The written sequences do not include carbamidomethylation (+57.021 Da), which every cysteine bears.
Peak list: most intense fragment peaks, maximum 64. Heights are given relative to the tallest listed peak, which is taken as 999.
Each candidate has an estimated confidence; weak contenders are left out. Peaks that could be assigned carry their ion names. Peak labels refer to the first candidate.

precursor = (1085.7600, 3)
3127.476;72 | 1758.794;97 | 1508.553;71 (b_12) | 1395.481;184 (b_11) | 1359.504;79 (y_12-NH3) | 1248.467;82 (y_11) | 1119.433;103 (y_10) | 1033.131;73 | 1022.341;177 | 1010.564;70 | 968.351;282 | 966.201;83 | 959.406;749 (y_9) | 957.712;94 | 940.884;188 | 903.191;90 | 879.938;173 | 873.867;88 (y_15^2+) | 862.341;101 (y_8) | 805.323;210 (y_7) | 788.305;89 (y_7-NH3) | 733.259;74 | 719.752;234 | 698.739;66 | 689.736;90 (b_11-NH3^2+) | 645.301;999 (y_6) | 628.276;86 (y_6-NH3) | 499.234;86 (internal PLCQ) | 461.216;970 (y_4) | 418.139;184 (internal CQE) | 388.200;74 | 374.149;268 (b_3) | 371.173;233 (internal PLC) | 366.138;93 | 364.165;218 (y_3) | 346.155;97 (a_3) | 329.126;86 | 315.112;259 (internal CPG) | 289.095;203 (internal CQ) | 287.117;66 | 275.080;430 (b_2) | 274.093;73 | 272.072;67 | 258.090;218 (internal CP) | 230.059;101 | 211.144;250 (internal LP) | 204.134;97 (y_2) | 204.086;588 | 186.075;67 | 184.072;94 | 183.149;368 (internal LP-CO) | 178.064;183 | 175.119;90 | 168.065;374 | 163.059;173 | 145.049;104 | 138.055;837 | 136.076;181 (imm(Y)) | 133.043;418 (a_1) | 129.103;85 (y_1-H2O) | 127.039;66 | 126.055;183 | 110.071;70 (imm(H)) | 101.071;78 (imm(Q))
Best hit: CNVCECHSGYQLPLCQECPGCPSPCGK with an M+1 precursor
Chance of being right: 0.80
Other candidates: CNVCECHSGYQLPLCQ(+0.98)ECPGCPSPCGK (0.05)
Either deamidation, or the instrument picked a heavier isotope.
Observed mass: 3254.258 Da (M+1 peak)

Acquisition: Sample organism: Homo sapiens. Conditions of this sample: material: peripheral blood mononuclear cells; treatment: inflammatory stimulation plus dexamethasone; extract: cytoplasmic proteins. The protease here was trypsin. Fragmentation method: HCD.